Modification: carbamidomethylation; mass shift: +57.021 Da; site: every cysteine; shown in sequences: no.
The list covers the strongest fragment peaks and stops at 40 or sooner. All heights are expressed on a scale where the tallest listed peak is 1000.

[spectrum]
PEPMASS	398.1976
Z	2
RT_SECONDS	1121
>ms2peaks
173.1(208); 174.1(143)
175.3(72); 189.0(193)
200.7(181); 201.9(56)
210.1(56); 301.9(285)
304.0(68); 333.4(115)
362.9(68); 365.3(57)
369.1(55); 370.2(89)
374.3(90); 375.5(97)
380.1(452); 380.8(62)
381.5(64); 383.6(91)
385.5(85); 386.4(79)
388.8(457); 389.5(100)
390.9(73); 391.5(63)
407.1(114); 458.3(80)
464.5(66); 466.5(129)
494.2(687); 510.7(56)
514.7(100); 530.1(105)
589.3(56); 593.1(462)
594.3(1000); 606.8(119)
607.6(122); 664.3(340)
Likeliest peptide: MGISTMR (0.99)
Mods: none | Calculated mass: 794.3779 Da | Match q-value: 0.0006 | Source protein: Glutamate synthase (NADH) large subunit (C8U37_10539, A0A2T5IMV9) | Species: Trichococcus patagoniensis | Observed mass: 794.381 Da | Order taken from the database: T5-R7
Matched peaks:
- b2, 189.0
- b3, 301.9
- y5 2+, 304.0
- prec-H2O 2+, 388.8
- y3, 407.1
- y4, 494.2
- y5-H2O, 589.3
- y6, 664.3

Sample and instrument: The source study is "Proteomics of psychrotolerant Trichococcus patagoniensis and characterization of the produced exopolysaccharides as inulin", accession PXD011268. Organism of origin: Trichococcus patagoniensis. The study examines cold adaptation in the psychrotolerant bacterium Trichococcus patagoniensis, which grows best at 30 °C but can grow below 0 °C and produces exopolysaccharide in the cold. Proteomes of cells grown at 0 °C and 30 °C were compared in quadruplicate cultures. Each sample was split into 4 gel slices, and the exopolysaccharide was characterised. Recorded for this sample: strain: DSM 18806T; material: cells; treatment: growth at 30 °C; extract: French press lysate, in-gel tryptic digest; fraction: gel slice d. Proteolysis: trypsin. Measured on LTQ Orbitrap (CID). Fragment tolerance: 0.5 m/z.